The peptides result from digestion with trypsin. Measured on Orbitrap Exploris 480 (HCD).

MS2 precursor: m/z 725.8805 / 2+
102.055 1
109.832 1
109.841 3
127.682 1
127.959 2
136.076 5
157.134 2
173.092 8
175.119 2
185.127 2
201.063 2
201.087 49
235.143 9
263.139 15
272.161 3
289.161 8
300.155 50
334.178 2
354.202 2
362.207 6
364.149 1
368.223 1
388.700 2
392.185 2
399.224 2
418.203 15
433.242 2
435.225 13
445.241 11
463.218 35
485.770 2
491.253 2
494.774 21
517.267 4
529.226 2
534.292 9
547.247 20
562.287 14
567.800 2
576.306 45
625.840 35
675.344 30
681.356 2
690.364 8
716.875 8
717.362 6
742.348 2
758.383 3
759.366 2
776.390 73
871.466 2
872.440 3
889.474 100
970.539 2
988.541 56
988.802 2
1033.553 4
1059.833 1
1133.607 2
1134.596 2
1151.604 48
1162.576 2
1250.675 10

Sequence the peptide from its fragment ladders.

The precursor at m/z 725.8805 with charge 2+ has a neutral mass of 1449.746 Da.

The y ions, taken from the C-terminus, build up from water plus a proton (19.018):
y1 175.119: +156.101 = R
y(n) 289.161: +114.042 = perhaps N, or G + G
y(n) 418.203: +129.042 = E
y(n) 547.247: +129.044 = E
y(n) 675.344: +128.097 = K
y(n) 776.390: +101.046 = T
y(n) 889.474: +113.084 = L/I
y(n) 988.541: +99.067 = V
y(n) 1151.604: +163.063 = Y
y(n) 1250.675: +99.071 = V
Between the last y ion and the whole peptide (MH+): 200.08 = a gap that may be A + E, or C + P (this step gives no order)

b ions, from the N-terminus, starting at a proton (1.007):
b2 201.087: +200.080 = a gap that may be A + E, or C + P (this step gives no order)
b3 300.155: +99.068 = V
b4 463.218: +163.063 = Y
b5 562.287: +99.069 = V
b(n) 1033.553: +471.266 = a stretch that the mass alone does not identify

Partial sequence: (200.080 Da)VYVLTKEE(114.042 Da)R. Leu and Ile weigh the same, so both are written L.

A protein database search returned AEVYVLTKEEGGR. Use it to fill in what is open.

- AE: calculated 200.080, observed 200.080
- GG: calculated 114.043, observed 114.042
The whole peptide comes to 1449.746 Da, against 1449.746 measured.

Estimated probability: 99%
Peak identities:
- 102.055: imm(E)
- 136.076: imm(Y)
- 173.092: a2
- 175.119: y1
- 201.087: b2
- 235.143: internal-VY-CO
- 263.139: internal-VY
- 272.161: a3
- 289.161: y3
- 300.155: b3
- 362.207: internal-VYV
- 388.700: y7++
- 392.185: internal-EVY
- 418.203: y4
- 435.225: a4
- 445.241: y8++
- 463.218: b4
- 485.770: y9-H2O++
- 491.253: internal-EVYV
- 494.774: y9++
- 534.292: a5
- 547.247: y5
- 562.287: b5
- 576.306: y10++
- 625.840: y11++
- 675.344: y6
- 681.356: y12-H2O++
- 690.364: y12++
- 716.875: precursor-H2O++
- 717.362: precursor-NH3++
- 758.383: y7-H2O
- 759.366: y7-NH3
- 776.390: y7
- 871.466: y8-H2O
- 872.440: y8-NH3
- 889.474: y8
- 970.539: y9-H2O
- 988.541: y9
- 1033.553: b9
- 1151.604: y10
- 1250.675: y11